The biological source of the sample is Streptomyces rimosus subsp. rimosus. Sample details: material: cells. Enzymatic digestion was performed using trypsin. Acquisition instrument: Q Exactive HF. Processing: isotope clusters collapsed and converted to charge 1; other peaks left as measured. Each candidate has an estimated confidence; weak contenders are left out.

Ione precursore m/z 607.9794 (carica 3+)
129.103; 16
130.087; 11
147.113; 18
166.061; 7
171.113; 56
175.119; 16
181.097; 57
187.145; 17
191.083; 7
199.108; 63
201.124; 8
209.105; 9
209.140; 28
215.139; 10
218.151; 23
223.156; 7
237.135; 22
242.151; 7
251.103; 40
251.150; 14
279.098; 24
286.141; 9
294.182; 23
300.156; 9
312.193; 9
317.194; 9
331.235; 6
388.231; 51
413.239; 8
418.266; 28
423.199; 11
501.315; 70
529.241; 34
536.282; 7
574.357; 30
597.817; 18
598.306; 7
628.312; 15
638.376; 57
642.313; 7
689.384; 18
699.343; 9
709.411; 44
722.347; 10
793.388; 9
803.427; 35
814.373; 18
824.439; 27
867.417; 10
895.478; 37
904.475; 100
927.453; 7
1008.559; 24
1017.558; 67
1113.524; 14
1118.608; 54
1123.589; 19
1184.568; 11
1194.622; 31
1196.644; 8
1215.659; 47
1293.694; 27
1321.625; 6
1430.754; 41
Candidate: DYIHVADLADAHLAAAR
Estimated probability: 0.99
Mods: none
Molecular formula: C80H124N24O25
Calculated monoisotopic mass: 1820.9169 Da
Precursor mass error: -0.3 ppm
Matched intensity: 53%
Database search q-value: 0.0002
Protein: UDP-glucose 4-epimerase (galE3, A0ABY3Z6Q0)
Precursor neutral mass: 1820.916 Da
Residues the ladder does not order: D1-Y2
Peak assignments: 171.11 -> int. VA; 175.12 -> y1; 209.11 -> int. AH; 209.14 -> int. HV-CO; 223.16 -> int. IH-CO; 237.14 -> int. HV; 251.10 -> a2; 251.15 -> int. IH; 279.10 -> b2; 286.14 -> int. VAD; 300.16 -> int. ADL; 317.19 -> y3; 388.23 -> y4; 423.20 -> int. HVAD; 501.32 -> y5; 529.24 -> b4; 597.82 -> y12 2+; 628.31 -> b5; 638.38 -> y6; 699.34 -> b6; 709.41 -> y7; 814.37 -> b7; 824.44 -> y8; 895.48 -> y9; 927.45 -> b8; 1008.56 -> y10; 1113.52 -> b10; 1123.59 -> y11; 1184.57 -> b11; 1194.62 -> y12; 1293.69 -> y13; 1321.63 -> b12; 1430.75 -> y14